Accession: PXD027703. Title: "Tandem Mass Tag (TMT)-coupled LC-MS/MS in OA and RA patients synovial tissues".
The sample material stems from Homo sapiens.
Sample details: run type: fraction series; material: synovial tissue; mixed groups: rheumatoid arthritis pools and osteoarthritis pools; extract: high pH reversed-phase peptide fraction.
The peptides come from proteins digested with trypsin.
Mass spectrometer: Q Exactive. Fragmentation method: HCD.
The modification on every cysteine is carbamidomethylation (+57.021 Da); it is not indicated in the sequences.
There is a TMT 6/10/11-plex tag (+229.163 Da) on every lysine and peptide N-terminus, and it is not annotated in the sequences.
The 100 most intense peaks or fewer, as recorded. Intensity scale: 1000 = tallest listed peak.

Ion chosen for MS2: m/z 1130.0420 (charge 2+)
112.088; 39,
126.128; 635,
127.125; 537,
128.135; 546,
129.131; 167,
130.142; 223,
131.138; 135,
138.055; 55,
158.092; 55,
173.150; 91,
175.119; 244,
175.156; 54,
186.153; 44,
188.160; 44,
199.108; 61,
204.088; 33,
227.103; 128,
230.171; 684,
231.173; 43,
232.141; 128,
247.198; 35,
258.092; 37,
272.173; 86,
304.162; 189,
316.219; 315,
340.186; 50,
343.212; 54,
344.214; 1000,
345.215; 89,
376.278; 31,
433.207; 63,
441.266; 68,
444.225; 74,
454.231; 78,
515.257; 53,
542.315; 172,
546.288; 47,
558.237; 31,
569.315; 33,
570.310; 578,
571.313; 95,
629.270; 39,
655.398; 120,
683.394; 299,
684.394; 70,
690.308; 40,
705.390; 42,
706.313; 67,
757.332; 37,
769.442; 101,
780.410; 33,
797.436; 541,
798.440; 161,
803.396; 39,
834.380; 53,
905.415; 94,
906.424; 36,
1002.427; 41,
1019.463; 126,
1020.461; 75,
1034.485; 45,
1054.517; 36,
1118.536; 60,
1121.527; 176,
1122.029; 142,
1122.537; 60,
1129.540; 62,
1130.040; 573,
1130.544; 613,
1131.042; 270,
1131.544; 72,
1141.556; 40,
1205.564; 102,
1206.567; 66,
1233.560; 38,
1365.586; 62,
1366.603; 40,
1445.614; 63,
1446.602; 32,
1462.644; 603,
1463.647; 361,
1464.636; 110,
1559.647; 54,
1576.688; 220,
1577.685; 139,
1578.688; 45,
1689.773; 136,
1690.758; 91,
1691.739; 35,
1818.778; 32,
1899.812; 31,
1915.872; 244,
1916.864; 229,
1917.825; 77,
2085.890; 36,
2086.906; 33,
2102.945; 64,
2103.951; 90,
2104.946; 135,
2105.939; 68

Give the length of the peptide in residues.
17 residues.

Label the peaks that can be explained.
175.119: y1 +R
304.162: y2 +E
433.207: y3 +E
546.288: y4 +I
706.313: y5 +C
834.380: y6 +Q
905.415: y7 +A
1019.463: y8 +N
1118.536: y9 +V
1205.564: y10 +S
1365.586: y11 +C
1462.644: y12 +P
1576.688: y13 +N
1689.773: y14 +L
1915.872: y16 +PE
344.214: b1 +N
441.266: b2 +P
570.310: b3 +E
683.394: b4 +L
797.436: b5 +N
1054.517: b7 +PC
1141.556: b8 +S
158.092: y1-NH3
1002.427: y8-NH3
1445.614: y12-NH3
1559.647: y13-NH3
780.410: b5-NH3
316.219: a1
542.315: a3
655.398: a4
769.442: a5
1121.527: parent-NH3^2
1130.040: parent^2
199.108: int PE-CO
227.103: int PE
258.092: int PC
340.186: int PEL
454.231: int PELN
558.237: int PCSVN
629.270: int PCSVNA
112.088: imm R-NH3
230.171: cleaved tag
126.128: reporter
127.125: reporter
128.135: reporter
129.131: reporter
130.142: reporter
131.138: reporter
231.173: cleaved tag isotope
345.215: b1 isotope
571.313: b3 isotope
684.394: b4 isotope
798.440: b5 isotope
906.424: y7 isotope
1020.461: y8 isotope
1122.029: parent-NH3^2 isotope
1122.537: parent-NH3^2 2nd isotope
1130.544: parent^2 isotope
1131.042: parent^2 2nd isotope
1131.544: parent^2 3rd isotope
1206.567: y10 isotope
1463.647: y12 isotope
1577.685: y13 isotope
1578.688: y13 2nd isotope
1916.864: y16 isotope

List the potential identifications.
#1 NPELNPCSVNAQCIEER - 99%